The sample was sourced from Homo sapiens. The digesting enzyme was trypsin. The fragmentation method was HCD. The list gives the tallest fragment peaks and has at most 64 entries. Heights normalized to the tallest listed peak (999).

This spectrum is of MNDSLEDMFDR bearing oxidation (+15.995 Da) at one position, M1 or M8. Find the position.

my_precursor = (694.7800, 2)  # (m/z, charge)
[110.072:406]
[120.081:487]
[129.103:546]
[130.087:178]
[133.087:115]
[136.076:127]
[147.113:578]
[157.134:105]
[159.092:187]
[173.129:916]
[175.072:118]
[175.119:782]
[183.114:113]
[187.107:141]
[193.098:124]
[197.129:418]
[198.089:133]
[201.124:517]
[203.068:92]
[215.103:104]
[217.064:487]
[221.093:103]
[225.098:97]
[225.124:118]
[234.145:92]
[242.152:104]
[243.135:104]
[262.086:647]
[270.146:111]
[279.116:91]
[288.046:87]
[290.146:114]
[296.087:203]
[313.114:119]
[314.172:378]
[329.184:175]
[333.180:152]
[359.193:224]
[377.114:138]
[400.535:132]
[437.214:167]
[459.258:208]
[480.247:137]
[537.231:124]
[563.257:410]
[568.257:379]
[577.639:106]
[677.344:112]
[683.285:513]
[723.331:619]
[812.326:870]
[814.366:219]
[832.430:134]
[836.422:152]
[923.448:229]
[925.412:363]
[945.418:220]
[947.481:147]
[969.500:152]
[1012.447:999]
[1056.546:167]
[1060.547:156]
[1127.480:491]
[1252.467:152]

Putting the modification on M1 matches b2 at 262.086, y6 at 812.326 and y8 at 1012.447; putting it on M8 does not. Result: site M1, M(ox)NDSLEDMFDR.

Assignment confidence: very high, 99%
Peaks accounted for: 175.119 (y1) | 290.146 (y2) | 437.214 (y3) | 568.257 (y4) | 683.285 (y5) | 812.326 (y6) | 925.412 (y7) | 1012.447 (y8) | 1127.480 (y9) | 262.086 (b2) | 377.114 (b3) | 198.089 (b2-CH4SO) | 313.114 (b3-CH4SO) | 120.081 (Imm-F)